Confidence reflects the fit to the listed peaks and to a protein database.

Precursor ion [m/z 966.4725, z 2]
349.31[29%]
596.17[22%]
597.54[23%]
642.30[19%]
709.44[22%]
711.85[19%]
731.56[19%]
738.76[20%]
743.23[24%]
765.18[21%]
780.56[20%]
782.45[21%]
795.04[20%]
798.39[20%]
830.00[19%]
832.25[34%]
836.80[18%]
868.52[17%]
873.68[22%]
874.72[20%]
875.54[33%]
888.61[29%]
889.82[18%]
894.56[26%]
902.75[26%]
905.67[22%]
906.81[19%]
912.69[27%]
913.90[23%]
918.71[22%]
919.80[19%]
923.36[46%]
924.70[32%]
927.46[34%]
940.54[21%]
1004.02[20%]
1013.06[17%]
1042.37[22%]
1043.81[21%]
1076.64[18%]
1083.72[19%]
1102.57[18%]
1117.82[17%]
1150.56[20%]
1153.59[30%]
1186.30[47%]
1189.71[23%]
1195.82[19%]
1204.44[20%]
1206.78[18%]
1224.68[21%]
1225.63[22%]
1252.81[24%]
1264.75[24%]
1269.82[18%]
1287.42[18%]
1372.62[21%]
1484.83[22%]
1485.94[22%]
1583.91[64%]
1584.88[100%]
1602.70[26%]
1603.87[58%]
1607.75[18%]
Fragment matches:
349.31: y3
1150.56: y11
780.56: y15²⁺
782.45: b7
1153.59: b11
1224.68: b12
1484.83: b14
1583.91: b15
875.54: y8-H2O
1206.78: b12-H2O
1485.94: b14 isotope
Best match: [Carbamyl]-ELSPPSKADANAFLVSDQ, probability 25%; other, probability 75%

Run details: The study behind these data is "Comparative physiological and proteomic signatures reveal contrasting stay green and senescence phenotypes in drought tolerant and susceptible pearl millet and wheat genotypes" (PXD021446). Species in the dataset: Triticum aestivum and [Pennisetum] glaucum subsp. monodii. Sample details: extract: total protein, SDS-PAGE pre-fractionated, in-gel tryptic digest. Proteins were subjected to digestion with trypsin. The fragmentation method was CID, and the measurements were made on LTQ Orbitrap Elite. Fragment masses are of low resolution, good to about 0.5 m/z.